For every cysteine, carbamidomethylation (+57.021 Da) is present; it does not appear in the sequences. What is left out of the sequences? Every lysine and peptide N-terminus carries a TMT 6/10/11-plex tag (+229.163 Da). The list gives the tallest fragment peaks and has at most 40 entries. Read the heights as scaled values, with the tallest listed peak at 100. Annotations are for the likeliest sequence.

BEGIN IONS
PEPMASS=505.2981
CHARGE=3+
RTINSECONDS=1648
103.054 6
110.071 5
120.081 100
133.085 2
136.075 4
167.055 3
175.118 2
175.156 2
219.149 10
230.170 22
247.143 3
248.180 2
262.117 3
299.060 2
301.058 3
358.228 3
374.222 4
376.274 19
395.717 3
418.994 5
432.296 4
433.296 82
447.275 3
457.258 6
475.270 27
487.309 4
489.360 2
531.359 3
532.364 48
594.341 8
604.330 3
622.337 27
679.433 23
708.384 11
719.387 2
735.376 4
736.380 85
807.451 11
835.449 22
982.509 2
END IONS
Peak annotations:
120.08 imm. F
736.38 b5
433.30 y2
532.36 y3
622.34 b4
475.27 b3
679.43 y4
835.45 b6
230.17 whole tag
376.27 y1
807.45 a6
708.38 a5
219.15 VF-CO internal
594.34 a4
457.26 b3-H2O
374.22 b2
447.28 a3
247.14 VF internal
262.12 FN internal
604.33 b4-H2O
982.51 b7
First choice: GSTFNVFVGK
Confidence: firm
Not ruled out: nothing close
Chemical formula: C65[13C]8H114N14[15N]2O18; Observed mass: 1512.872 Da; Stretches of unproven order: G1-S2

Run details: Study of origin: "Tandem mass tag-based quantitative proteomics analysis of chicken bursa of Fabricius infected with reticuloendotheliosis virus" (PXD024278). Organism: Gallus gallus. Conditions of this sample: strain: specific-pathogen-free chicken; material: bursa of Fabricius; fraction: 5. The digestion used trypsin. MS2 spectra: HCD, acquired on Q Exactive Plus.